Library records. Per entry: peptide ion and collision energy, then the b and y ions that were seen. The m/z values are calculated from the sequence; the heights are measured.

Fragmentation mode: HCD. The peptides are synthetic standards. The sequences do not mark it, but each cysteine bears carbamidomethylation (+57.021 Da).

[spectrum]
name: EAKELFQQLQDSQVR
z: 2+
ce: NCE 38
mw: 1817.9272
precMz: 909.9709
Mass, Rel. Int., Annotation
175.119, 362, y1
201.087, 28, b2
274.187, 80, y2
329.182, 140, b3
402.246, 61, y3
458.225, 450, b4
489.278, 999, y4
571.309, 136, b5
604.305, 224, y5
718.377, 41, b6
732.363, 310, y6
809.931, 28, y13++
845.448, 429, y7
845.450, 429, y14++
846.436, 203, b7
973.506, 386, y8
974.494, 194, b8
1101.565, 470, y9
1248.633, 608, y10
1361.717, 371, y11
1490.760, 207, y12

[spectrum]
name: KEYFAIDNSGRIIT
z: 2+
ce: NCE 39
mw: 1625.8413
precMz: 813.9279
Mass, Rel. Int., Annotation
120.066, 23, y1
233.150, 30, y2
258.145, 451, b2
421.208, 258, b3
502.335, 35, y4
559.356, 113, y5
568.277, 87, b4
639.314, 99, b5
646.388, 176, y6
697.857, 10, b12++
752.398, 30, b6
760.431, 999, y7
867.425, 13, b7
875.458, 539, y8
988.542, 423, y9
1059.579, 695, y10
1125.521, 9, b10
1206.648, 399, y11
1369.711, 340, y12
1498.754, 173, y13

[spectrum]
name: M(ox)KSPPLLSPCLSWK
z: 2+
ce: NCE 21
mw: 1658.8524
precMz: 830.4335
Mass, Rel. Int., Annotation
147.113, 27, y1
276.138, 634, b2
333.192, 45, y2
363.170, 884, b3
420.224, 39, y3
460.222, 39, b4
649.352, 309, y11++
670.359, 50, b6
692.868, 39, y12++
757.381, 43, b13++
783.443, 144, b7
790.392, 151, y6
870.475, 100, b8
877.424, 194, y7
990.508, 82, y8
1200.645, 98, y10
1240.643, 39, b11
1297.697, 999, y11
1327.675, 23, b12
1384.729, 468, y12
1513.754, 25, b13

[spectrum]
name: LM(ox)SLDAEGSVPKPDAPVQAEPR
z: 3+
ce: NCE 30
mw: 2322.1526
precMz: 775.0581
Mass, Rel. Int., Annotation
175.119, 293, y1
261.127, 704, b2
272.172, 441, y2
348.159, 383, b3
540.278, 236, y10++
600.310, 82, y5
604.325, 73, y11++
647.307, 76, b6
652.852, 556, y12++
702.386, 106, y13++
774.412, 268, y15++
796.431, 267, y7
867.468, 352, y8
874.452, 378, y17++
931.966, 553, y18++
988.508, 208, y19++
1032.024, 999, y20++
1079.548, 892, y10
1304.696, 634, y12

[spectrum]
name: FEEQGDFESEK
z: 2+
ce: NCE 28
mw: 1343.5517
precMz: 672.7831
Mass, Rel. Int., Annotation
147.113, 113, y1
276.155, 57, y2
277.118, 999, b2
363.187, 310, y3
406.161, 231, b3
470.206, 41, y8++
492.230, 175, y4
534.219, 72, b4
534.728, 55, y9++
591.241, 15, b5
599.249, 30, y10++
639.298, 340, y5
706.268, 41, b6
754.325, 140, y6
811.347, 978, y7
853.336, 13, b7
939.405, 377, y8
982.379, 18, b8
1068.448, 933, y9
1197.491, 156, y10

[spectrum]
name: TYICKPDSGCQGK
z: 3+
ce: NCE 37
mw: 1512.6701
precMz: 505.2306
Mass, Rel. Int., Annotation
147.113, 160, y1
204.134, 107, y2
265.118, 162, b2
332.193, 36, y3
488.729, 100, y9++
492.223, 25, y4
549.245, 56, y5
568.745, 120, y10++
625.287, 37, y11++
636.277, 281, y6
666.328, 29, b5
751.304, 96, y7
848.357, 999, y8
976.452, 128, y9
1136.482, 59, y10

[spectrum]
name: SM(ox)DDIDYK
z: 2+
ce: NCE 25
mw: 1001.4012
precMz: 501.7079
Mass, Rel. Int., Annotation
147.113, 103, y1
235.075, 289, b2
310.176, 674, y2
350.102, 71, b3
425.203, 131, y3
458.192, 162, y7++
465.129, 116, b4
538.287, 96, y4
578.213, 48, b5
653.314, 133, y5
693.240, 142, b6
768.341, 999, y6
856.303, 12, b7
915.376, 37, y7

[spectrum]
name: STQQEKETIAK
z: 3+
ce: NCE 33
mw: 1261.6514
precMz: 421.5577
Mass, Rel. Int., Annotation
147.113, 999, y1
189.087, 167, b2
218.150, 695, y2
331.234, 74, y3
409.735, 198, y7++
432.282, 156, y4
561.324, 270, y5
588.317, 81, y10++
689.419, 110, y6
818.462, 132, y7
946.520, 74, y8

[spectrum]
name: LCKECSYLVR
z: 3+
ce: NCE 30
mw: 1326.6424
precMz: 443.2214
Mass, Rel. Int., Annotation
175.119, 367, y1
274.122, 60, b2
274.187, 216, y2
387.271, 503, y3
389.665, 98, b6++
527.771, 504, y8++
550.335, 268, y4
607.786, 999, y9++
637.367, 257, y5
778.322, 82, b6
797.397, 396, y6
926.440, 704, y7
941.386, 24, b7

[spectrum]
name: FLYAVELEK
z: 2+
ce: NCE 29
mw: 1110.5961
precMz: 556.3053
Mass, Rel. Int., Annotation
147.113, 60, y1
261.160, 366, b2
276.155, 24, y2
389.239, 61, y3
424.223, 40, b3
426.229, 81, y7++
482.771, 12, y8++
495.260, 17, b4
518.282, 77, y4
617.350, 149, y5
688.388, 288, y6
723.371, 15, b6
851.451, 999, y7
964.535, 85, y8

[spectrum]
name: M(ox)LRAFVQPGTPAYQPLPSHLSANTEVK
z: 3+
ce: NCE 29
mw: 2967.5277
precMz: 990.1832
Mass, Rel. Int., Annotation
147.113, 141, y1
246.181, 184, y2
559.295, 237, b10++
591.809, 509, y11++
643.340, 116, b12++
648.351, 100, y12++
696.878, 477, y13++
724.871, 131, b13++
734.402, 108, b6
748.384, 110, y7
788.901, 132, b14++
842.439, 101, y15++
861.468, 110, y8
862.460, 999, b7
926.484, 439, y17++
1054.541, 205, b19++
1117.582, 745, b10
1182.611, 750, y11
1285.672, 143, b12
1392.748, 890, y13
1448.735, 172, b13
1576.794, 185, b14

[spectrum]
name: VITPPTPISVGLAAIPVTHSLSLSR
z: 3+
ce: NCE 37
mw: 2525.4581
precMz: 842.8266
Mass, Rel. Int., Annotation
175.119, 81, y1
213.160, 184, b2
314.207, 61, b3
400.225, 84, y7++
450.749, 79, y8++
462.267, 45, y4
548.809, 309, y10++
575.351, 55, y5
605.351, 24, y11++
662.383, 143, y6
799.442, 139, y7
900.490, 133, y8
959.560, 45, y19++
999.558, 77, y9
1096.611, 999, y10
1107.136, 135, y22++
1209.695, 78, y11
1280.732, 99, y12
1351.769, 82, y13
1464.853, 26, y14
1521.875, 123, y15
1620.943, 22, y16
1707.975, 26, y17

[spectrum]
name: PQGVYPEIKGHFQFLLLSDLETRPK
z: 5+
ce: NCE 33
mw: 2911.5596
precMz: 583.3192
Mass, Rel. Int., Annotation
147.113, 214, y1
226.119, 320, b2
244.166, 233, y2
283.140, 155, b3
315.682, 74, y5++
372.224, 269, y6++
382.208, 270, b4
400.267, 119, y3
429.738, 134, y7++
473.254, 247, y8++
494.589, 89, b13+++
501.314, 863, y4
529.796, 224, y9++
543.612, 233, b14+++
545.272, 199, b5
581.307, 252, b15+++
586.338, 205, y10++
615.340, 73, y15+++
630.357, 999, y5
634.348, 66, y16+++
642.880, 70, y11++
716.414, 128, y12++
741.380, 105, b13++
743.441, 342, y6
814.915, 409, b14++
838.441, 66, b22+++
858.468, 267, y7
871.457, 451, b15++
927.999, 167, b16++
945.500, 556, y8
1058.584, 206, y9
1085.570, 67, b19++

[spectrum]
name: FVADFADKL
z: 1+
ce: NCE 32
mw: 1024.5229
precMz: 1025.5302
Mass, Rel. Int., Annotation
247.144, 979, b2
260.197, 567, y2
318.181, 363, b3
375.224, 486, y3
433.208, 999, b4
446.261, 474, y4
580.277, 400, b5
593.329, 729, y5
651.314, 237, b6
708.356, 365, y6
766.341, 270, b7
779.393, 475, y7
878.462, 54, y8
894.436, 211, b8